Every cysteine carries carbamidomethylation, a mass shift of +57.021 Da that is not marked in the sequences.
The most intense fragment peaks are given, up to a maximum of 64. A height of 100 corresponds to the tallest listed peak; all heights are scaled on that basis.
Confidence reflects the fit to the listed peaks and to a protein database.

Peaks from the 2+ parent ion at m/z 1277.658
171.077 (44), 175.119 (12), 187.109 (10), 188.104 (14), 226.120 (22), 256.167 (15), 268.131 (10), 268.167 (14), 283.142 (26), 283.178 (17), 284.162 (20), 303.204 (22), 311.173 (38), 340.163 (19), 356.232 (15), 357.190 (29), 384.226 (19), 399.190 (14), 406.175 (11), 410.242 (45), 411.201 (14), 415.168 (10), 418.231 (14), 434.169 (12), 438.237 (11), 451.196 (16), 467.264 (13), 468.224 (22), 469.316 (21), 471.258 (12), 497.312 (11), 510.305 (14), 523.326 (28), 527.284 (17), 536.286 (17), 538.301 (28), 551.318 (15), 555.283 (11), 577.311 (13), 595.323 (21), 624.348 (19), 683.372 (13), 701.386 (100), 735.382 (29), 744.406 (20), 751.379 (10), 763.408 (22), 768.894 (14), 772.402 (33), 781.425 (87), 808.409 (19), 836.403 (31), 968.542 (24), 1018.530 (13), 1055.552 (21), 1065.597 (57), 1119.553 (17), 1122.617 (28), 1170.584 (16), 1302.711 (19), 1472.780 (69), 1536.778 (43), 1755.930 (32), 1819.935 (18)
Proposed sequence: GPQGQPGLP[Oxidation]GLP[Oxidation]GPM[Oxidation]GPPGLP[Oxidation]GIDGVK (0.25) or GPQGQPGLP[Oxidation]GLP[Oxidation]GP[Oxidation]MGPPGLP[Oxidation]GIDGVK (0.10)
Interpreted peaks under the best match:
y_3: 303.204
y_4: 418.231
y_7: 701.386
y_10: 968.542
y_11: 1065.597
y_12: 1122.617
y_16: 1536.778
y_16^2+: 768.894
y_19: 1819.935
b_3: 283.142
b_4: 340.163
b_5: 468.224
b_8: 735.382
b_11: 1018.530
y_7-18: 683.372
y_14-64: 1302.711
y_16-64: 1472.780
y_19-64: 1755.930
b_5-17: 451.196
internal P[Oxidation]GP: 268.131
internal PGL: 268.167
internal GLP[Oxidation]: 284.162
internal P[Oxidation]GID: 399.190
internal PQGQ: 411.201
internal P[Oxidation]GPM[Oxidation]: 415.168
internal PGLP[Oxidation]G: 438.237
internal PGLP[Oxidation]GL: 551.318
internal P[Oxidation]GIDGV: 555.283

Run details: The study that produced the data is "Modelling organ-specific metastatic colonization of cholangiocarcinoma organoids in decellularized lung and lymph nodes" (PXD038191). This one is from Homo sapiens. Recorded for this sample: material: decellularized lung tissue. Peptides were generated by digestion with trypsin. MS/MS on Orbitrap Fusion Lumos, fragmentation by HCD.